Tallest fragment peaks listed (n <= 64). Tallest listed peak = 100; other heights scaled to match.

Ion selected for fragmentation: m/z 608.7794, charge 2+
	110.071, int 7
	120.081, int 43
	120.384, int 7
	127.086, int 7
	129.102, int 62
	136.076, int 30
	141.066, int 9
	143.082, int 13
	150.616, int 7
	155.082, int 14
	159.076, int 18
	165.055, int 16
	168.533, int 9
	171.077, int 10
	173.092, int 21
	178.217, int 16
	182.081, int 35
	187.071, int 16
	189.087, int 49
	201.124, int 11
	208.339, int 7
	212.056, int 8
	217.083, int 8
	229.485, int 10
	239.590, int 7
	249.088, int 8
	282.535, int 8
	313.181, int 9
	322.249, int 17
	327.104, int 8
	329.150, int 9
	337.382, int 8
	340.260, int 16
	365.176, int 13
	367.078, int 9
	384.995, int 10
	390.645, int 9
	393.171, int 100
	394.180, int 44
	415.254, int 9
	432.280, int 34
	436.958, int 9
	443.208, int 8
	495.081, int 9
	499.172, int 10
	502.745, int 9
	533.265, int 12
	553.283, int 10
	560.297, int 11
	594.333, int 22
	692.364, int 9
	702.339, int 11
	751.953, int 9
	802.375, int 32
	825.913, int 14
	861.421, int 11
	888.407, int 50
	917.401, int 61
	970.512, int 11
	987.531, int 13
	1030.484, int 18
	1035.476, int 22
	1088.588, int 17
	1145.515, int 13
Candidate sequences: {"ADIDTRSEFY": 0.99}
Elemental formula: C53H77N13O20
Calculated monoisotopic mass: 1215.5408 Da
Explained intensity: 30%
Bond coverage: 6 of 9
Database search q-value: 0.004
Neutral mass: 1215.544 Da
Stretches of unproven order: T5-E8
Interpreted peaks: imm. F 120.08, imm. Y 136.08, a2 159.08, y1 182.08, b2 187.07, y2 329.15, y6 802.38, b8 888.41, y7 917.40, y8 1030.48, b9 1035.48, y9 1145.52

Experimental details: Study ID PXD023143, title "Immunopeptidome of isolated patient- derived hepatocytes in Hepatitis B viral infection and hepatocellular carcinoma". Species: Homo sapiens. Experimental condition: extract: HLA-I bound peptides (immunoprecipitation). No protease was used to prepare these peptides. Spectra were recorded on Orbitrap Fusion Lumos using HCD fragmentation.